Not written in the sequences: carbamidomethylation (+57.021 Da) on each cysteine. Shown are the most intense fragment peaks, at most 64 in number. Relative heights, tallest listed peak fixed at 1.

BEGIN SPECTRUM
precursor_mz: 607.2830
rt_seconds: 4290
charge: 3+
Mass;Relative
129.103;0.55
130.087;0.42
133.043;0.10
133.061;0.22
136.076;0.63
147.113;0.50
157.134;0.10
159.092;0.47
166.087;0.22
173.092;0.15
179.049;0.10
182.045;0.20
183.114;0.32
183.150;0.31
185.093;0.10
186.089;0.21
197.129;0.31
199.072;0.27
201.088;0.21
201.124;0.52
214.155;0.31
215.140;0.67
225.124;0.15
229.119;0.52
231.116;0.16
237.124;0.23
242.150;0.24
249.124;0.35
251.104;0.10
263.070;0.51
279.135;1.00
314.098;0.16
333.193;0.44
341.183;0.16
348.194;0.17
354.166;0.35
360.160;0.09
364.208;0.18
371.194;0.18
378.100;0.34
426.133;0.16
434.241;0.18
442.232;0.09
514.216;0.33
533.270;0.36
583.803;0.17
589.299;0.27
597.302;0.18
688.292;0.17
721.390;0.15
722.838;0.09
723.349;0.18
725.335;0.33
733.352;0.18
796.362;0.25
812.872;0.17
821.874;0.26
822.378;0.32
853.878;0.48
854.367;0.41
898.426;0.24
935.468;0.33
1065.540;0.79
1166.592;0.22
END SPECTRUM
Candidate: IDM[Oxidation]DYTPDKQYTWK - 99%
Mods: oxidation on M3; Elemental formula: C82H118N18O27S; Monoisotopic mass: 1818.8135 Da; Precursor error: +7.5 ppm; Source protein: Vitellogenin (NEMVEDRAFT_v1g205229, A7S177); Taxon: Nematostella vectensis; Neutral mass: 1818.827 Da
Matched peaks:
y1 147.11
y2 333.19
y3 434.24
y4 597.30
y8 1065.54
y8++ 533.27
y9 1166.59
y9++ 583.80
y11++ 722.84
y12++ 796.36
y13++ 853.88
b2 229.12
y1-H2O 129.10
y1-NH3 130.09
y13-CH4SO++ 821.87
a2 201.12
PDK internal 341.18
DM[Oxidation]D internal 378.10
M[Oxidation]DY internal 426.13
TPDK internal 442.23
PDKQYT internal 733.35
Imm-Y 136.08
Imm-W 159.09
y13-CH4SO++ M+1 822.38

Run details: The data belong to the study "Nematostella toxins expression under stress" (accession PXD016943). The sample was taken from Nematostella vectensis. Experimental condition: material: whole polyps (3 females pooled); strain: North Carolina population; treatment: control (20 °C, normal conditions). The protease here was trypsin. Instrument: Q Exactive, HCD.